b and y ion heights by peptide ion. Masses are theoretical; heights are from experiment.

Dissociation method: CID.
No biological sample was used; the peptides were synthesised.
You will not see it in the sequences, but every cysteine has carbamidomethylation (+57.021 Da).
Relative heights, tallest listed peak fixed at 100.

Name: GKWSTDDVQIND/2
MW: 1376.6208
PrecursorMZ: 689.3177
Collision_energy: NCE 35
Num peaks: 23
248.088 28 y2
361.172 25 y3
372.203 7 b3
395.672 1 b7^2
459.235 10 b4
489.230 38 y4
509.235 5 b9^2
560.283 8 b5
565.777 36 b10^2
588.299 11 y5
622.799 72 b11^2
660.807 3 y11^2
675.310 14 b6
703.326 3 y6
790.337 15 b7
818.353 8 y7
889.405 70 b8
919.400 9 y8
1006.432 6 y9
1017.464 72 b9
1130.548 100 b10
1192.512 12 y10
1244.591 1 b11

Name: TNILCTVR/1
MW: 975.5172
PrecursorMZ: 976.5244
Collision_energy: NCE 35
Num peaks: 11
274.187 9 y2
329.182 78 b3
375.235 71 y3
442.266 75 b4
535.266 42 y4
602.297 60 b5
648.350 67 y5
703.344 65 b6
761.434 100 y6
802.413 58 b7
875.477 89 y7

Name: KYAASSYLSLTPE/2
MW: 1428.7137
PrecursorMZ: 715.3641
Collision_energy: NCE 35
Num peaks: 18
245.113 39 y2
346.161 10 y3
434.240 1 b4
521.272 1 b5
546.277 4 y5
593.311 3 b11^2
608.304 2 b6
641.838 7 b12^2
659.361 2 y6
771.367 3 b7
822.424 1 y7
884.451 9 b8
909.456 1 y8
971.483 3 b9
996.488 1 y9
1067.526 1 y10
1084.567 22 b10
1185.615 100 b11

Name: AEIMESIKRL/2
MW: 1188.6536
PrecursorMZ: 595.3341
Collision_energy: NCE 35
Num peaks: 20
201.087 21 b2
288.203 17 y2
308.711 2 y5^2
314.171 24 b3
373.232 4 y6^2
416.298 18 y3
438.752 48 y7^2
445.212 6 b4
495.294 100 y8^2
529.382 20 y4
529.787 51 b9^2
559.816 16 y9^2
574.254 10 b5
616.414 51 y5
661.286 4 b6
745.457 62 y6
774.370 3 b7
876.497 56 y7
902.465 1 b8
989.581 17 y8

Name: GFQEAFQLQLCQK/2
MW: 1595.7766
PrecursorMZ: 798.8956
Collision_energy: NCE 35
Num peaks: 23
275.171 7 y2
333.156 4 b3
435.202 70 y3
459.247 2 y7^2
462.198 8 b4
533.235 26 b5
548.286 100 y4
632.821 2 y10^2
676.345 88 y5
680.304 37 b6
696.851 28 y11^2
770.385 19 y12^2
789.429 74 y6
808.362 12 b7
917.487 68 y7
921.446 73 b8
1049.505 61 b9
1064.556 88 y8
1135.593 35 y9
1162.589 83 b10
1264.635 24 y10
1322.620 19 b11
1450.678 18 b12

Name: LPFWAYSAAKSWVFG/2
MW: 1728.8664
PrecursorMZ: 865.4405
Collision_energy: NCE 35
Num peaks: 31
322.176 6 y3
358.213 10 b3
397.713 2 y7^2
433.232 3 y8^2
508.255 4 y4
544.292 10 b4
558.280 3 y10^2
593.798 2 y11^2
595.287 40 y5
611.816 3 b11^2
615.329 43 b5
686.838 4 y12^2
704.856 27 b12^2
723.382 50 y6
754.390 62 b13^2
760.372 14 y13^2
778.392 100 b6
794.420 43 y7
808.898 31 y14^2
827.924 71 b14^2
936.461 33 b8
952.489 52 y9
1007.499 67 b9
1115.552 65 y10
1135.594 31 b10
1186.589 29 y11
1222.625 14 b11
1372.668 12 y12
1408.705 32 b12
1507.773 81 b13
1519.737 3 y13

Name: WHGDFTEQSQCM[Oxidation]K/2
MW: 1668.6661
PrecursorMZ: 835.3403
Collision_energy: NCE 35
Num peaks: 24
294.148 1 y2
324.146 47 b2
381.167 4 b3
454.179 6 y3
496.194 10 b4
582.237 4 y4
643.262 12 b5
669.269 17 y5
688.770 1 b11^2
742.301 49 y12^2
744.310 10 b6
762.288 4 b12^2
797.328 13 y6
873.353 12 b7
926.371 12 y7
1001.411 16 b8
1027.418 16 y8
1088.443 5 b9
1174.487 22 y9
1216.502 13 b10
1289.514 8 y10
1346.535 100 y11
1376.532 4 b11
1523.568 3 b12

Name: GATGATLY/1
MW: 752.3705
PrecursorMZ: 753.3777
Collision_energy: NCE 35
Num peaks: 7
287.135 2 b4
295.165 2 y2
358.172 10 b5
396.213 10 y3
459.220 27 b6
572.304 100 b7
625.319 5 y6

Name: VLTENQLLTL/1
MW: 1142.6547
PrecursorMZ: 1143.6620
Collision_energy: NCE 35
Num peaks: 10
557.293 3 b5
587.376 5 y5
685.352 20 b6
701.419 5 y6
798.436 56 b7
830.462 4 y7
911.520 100 b8
931.509 18 y8
1012.567 81 b9
1044.594 1 y9

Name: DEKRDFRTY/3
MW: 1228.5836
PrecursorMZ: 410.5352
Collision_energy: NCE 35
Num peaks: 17
182.081 9 y1
245.077 7 b2
265.140 9 b4^2
283.129 16 y2
322.654 23 b5^2
351.166 7 y5^2
396.188 11 b6^2
429.217 9 y6^2
439.230 5 y3
474.238 2 b7^2
493.264 100 y7^2
524.762 11 b8^2
529.273 5 b4
557.786 11 y8^2
586.298 25 y4
644.300 2 b5
701.325 2 y5